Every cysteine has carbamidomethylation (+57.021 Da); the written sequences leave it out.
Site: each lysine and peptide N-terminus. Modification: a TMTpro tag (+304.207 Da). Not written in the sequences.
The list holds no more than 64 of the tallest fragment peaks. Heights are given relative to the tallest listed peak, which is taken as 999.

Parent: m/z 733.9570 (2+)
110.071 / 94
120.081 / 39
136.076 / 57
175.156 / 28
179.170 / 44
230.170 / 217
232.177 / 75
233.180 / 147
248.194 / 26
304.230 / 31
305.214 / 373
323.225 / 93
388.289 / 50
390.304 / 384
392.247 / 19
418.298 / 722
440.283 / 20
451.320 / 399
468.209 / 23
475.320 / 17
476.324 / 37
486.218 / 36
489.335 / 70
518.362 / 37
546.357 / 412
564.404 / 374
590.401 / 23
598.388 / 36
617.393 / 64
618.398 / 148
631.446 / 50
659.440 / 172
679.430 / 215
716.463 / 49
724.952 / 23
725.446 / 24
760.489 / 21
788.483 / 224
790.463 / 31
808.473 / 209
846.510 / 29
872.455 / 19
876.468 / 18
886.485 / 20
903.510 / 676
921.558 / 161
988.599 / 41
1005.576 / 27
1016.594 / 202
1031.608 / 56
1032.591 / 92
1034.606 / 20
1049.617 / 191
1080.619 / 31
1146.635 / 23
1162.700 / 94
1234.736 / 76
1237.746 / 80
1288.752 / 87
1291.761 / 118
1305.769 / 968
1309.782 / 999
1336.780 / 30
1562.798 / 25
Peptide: IQLEDIK [favoured]; else LQIEDLK [outside chance]
Fragment matches, taking the likeliest candidate: 305.214 whole tag; 390.304 a(1); 418.298 b(1); 451.320 y(1); 486.218 int QLED; 518.362 a(2); 546.357 b(2); 564.404 y(2); 631.446 a(3); 659.440 b(3); 679.430 y(3); 724.952 p-H2O++; 725.446 p-NH3++; 760.489 a(4); 788.483 b(4); 790.463 y(4)-H2O; 808.473 y(4); 886.485 b(5)-NH3; 903.510 b(5); 921.558 y(5); 988.599 a(6); 1016.594 b(6); 1031.608 y(6)-H2O; 1032.591 y(6)-NH3; 1049.617 y(6)

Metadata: Sample organism: Rattus norvegicus. Recorded for this sample: material: hippocampus; time: aged (70 weeks old at start); tmt mix: ethanol gavage and water gavage rats; fraction: 17. Digestion: trypsin. MS used: Q Exactive HF.